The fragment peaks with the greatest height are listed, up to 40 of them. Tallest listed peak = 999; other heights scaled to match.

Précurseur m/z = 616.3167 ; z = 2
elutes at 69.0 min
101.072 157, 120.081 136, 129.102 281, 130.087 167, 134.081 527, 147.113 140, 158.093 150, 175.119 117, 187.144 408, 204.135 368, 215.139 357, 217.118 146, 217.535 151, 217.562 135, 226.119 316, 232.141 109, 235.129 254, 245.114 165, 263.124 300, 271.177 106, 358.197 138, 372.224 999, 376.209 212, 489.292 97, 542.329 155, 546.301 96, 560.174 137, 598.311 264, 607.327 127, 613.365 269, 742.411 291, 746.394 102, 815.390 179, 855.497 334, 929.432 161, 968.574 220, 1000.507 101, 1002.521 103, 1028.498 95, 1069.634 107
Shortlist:
- [+57.0215]-ATDDLINVTGR, 35%
What each peak is:
* 101.072 = a1
* 158.093 = y1-NH3
* 175.119 = y1
* 232.141 = y2
* 1002.521 = y9
* 546.301 = y5

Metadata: The sample material stems from Homo sapiens. Recorded for this sample: material: CD4+ T helper cells (TH0 culture); treatment: UV crosslinking; extract: oligo-dT RNA interactome capture eluate, RNase treated. Protein cleavage by trypsin. Acquisition details: instrument Q Exactive HF, fragmentation HCD.